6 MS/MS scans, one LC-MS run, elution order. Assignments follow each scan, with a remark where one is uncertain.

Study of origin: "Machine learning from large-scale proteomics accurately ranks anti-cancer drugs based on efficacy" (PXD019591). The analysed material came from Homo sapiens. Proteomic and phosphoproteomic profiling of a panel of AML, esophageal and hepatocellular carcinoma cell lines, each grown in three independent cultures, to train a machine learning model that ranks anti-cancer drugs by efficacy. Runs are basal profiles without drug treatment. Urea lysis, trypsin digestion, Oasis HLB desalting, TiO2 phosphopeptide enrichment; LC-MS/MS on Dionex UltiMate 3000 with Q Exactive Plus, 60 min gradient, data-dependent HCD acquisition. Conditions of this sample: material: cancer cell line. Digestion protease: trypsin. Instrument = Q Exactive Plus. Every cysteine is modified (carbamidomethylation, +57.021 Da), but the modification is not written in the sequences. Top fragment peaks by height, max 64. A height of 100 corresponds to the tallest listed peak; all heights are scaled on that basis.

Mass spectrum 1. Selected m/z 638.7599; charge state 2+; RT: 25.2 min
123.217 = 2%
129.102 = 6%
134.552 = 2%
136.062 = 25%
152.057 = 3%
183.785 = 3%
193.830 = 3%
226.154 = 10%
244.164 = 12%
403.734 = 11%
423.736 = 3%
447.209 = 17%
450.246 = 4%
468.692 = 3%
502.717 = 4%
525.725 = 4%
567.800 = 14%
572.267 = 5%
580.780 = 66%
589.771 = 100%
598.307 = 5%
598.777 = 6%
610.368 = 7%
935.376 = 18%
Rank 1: not identified

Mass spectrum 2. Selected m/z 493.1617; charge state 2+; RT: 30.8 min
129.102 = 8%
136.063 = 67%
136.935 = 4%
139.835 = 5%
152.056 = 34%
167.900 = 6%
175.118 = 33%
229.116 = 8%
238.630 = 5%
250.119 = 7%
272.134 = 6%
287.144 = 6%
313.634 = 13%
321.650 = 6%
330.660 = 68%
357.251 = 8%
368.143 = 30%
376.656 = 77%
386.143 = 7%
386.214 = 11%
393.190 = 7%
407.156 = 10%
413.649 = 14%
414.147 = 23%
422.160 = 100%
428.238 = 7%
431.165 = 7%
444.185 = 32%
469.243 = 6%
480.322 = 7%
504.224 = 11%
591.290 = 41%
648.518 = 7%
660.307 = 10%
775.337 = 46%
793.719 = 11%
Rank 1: none found

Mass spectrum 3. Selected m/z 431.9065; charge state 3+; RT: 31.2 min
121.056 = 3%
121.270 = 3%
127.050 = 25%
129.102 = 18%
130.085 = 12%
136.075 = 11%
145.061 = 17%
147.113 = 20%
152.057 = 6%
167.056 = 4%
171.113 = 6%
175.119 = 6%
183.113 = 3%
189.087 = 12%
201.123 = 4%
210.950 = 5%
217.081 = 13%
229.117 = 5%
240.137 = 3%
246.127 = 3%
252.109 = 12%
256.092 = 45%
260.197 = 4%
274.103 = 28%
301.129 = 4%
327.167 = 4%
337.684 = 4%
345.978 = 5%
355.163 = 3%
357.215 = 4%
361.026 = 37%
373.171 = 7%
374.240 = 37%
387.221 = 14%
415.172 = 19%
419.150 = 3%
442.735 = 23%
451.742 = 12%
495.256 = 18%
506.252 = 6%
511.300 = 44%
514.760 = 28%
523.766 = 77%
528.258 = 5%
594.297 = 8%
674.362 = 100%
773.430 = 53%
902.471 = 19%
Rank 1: no peptide assigned

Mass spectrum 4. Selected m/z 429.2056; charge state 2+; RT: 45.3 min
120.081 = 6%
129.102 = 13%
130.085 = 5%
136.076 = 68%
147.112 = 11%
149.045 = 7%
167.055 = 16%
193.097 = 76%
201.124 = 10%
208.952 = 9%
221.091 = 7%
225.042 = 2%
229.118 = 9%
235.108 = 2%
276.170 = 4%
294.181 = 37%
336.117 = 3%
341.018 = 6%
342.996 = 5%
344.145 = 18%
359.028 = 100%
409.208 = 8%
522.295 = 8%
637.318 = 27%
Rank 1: DLYGDFK (about even)
What each peak is: F immonium (120.08), y1-18 (129.10), y1-17 (130.09), Y immonium (136.08), y1 (147.11), a2 (201.12), b2 (229.12), y2-18 (276.17), y2 (294.18), internal YGD (336.12), y3 (409.21)

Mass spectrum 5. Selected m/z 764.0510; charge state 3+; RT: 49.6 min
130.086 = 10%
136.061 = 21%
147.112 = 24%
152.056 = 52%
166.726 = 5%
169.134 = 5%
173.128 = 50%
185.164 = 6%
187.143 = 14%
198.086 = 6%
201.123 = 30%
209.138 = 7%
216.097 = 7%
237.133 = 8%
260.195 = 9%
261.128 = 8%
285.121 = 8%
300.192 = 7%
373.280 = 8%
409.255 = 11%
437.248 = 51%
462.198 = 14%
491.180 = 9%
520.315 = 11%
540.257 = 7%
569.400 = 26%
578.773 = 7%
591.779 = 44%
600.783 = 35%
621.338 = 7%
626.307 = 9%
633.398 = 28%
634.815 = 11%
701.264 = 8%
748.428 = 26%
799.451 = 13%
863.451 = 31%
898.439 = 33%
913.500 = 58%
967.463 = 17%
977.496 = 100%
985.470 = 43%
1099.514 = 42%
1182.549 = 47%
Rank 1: none found

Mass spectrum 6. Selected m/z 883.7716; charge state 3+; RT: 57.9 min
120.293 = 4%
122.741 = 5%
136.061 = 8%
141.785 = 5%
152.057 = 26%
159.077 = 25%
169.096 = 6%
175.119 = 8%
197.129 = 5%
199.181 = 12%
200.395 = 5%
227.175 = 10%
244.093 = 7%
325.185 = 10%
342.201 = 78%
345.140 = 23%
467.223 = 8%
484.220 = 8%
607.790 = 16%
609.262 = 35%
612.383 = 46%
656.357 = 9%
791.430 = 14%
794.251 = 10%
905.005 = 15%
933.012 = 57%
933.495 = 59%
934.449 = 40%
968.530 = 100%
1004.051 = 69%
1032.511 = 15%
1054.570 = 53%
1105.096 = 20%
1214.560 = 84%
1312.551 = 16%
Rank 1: no reliable match